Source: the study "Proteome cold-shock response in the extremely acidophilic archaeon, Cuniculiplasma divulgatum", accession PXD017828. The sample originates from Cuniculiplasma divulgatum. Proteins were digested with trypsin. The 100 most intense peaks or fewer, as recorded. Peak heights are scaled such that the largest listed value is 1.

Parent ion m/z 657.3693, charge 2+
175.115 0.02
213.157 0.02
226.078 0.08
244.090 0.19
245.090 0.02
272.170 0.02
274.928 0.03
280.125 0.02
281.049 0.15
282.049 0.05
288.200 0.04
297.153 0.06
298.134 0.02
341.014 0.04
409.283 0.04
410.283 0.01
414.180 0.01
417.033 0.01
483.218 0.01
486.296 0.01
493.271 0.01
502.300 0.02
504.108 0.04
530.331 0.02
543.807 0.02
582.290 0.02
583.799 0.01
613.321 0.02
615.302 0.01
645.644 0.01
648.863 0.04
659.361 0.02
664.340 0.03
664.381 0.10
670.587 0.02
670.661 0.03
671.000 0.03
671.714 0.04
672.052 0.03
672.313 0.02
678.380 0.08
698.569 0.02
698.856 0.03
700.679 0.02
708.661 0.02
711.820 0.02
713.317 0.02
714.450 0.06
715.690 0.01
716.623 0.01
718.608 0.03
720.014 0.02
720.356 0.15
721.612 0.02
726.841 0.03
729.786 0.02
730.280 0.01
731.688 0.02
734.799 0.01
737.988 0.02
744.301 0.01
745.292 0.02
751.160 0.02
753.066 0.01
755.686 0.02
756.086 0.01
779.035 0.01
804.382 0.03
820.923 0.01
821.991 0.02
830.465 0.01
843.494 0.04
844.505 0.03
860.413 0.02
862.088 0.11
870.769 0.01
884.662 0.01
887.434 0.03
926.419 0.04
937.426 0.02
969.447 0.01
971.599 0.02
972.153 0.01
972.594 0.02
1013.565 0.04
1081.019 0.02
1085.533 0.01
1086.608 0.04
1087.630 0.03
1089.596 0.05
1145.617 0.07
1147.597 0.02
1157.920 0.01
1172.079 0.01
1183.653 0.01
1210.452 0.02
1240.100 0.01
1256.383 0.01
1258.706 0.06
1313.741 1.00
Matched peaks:
175.12	y1
288.20	y2
530.33	y4
714.45	y6
843.49	y7
971.60	y8
486.30	y8²⁺
1086.61	y9
543.81	y9²⁺
582.29	b5-H2O
648.86	precursor-NH3²⁺
1313.74	precursor
844.51	y7 13C
972.59	y8 13C
Best match: NLDKEALEILR, probability 70%
Precursor neutral mass: 1312.724 Da